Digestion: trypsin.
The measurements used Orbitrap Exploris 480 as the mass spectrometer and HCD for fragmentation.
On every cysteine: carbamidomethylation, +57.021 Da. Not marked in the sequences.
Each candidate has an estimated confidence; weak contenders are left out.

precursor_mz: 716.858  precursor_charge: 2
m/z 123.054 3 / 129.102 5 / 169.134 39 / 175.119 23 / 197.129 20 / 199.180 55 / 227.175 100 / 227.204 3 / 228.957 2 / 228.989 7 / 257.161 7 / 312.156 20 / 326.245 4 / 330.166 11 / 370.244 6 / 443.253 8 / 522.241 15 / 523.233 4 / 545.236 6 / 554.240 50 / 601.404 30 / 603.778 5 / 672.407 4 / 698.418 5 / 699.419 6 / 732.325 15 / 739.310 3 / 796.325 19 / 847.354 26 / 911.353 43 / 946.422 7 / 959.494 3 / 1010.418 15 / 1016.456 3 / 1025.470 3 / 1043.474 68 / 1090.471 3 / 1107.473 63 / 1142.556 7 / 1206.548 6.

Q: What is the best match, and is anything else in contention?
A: ILVPVDGSENSM(+15.99)R
Estimated probability: 0.99
Also possible: none found

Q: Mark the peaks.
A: 169.134 [internal VP-CO]; 175.119 [y1]; 197.129 [internal VP]; 199.180 [a2]; 227.175 [b2]; 312.156 [internal PVD]; 326.245 [b3]; 522.241 [y10-CH4SO++]; 523.233 [y4]; 545.236 [y10-H2O++]; 554.240 [y10++]; 603.778 [y11++]; 732.325 [y7-CH4SO]; 739.310 [y6]; 796.325 [y7]; 847.354 [y8-CH4SO]; 911.353 [y8]; 946.422 [y9-CH4SO]; 1010.418 [y9]; 1043.474 [y10-CH4SO]; 1107.473 [y10]; 1206.548 [y11]

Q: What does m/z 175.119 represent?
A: m/z 175.119 is labelled y1, which refers to the last residue (R), charge 1+.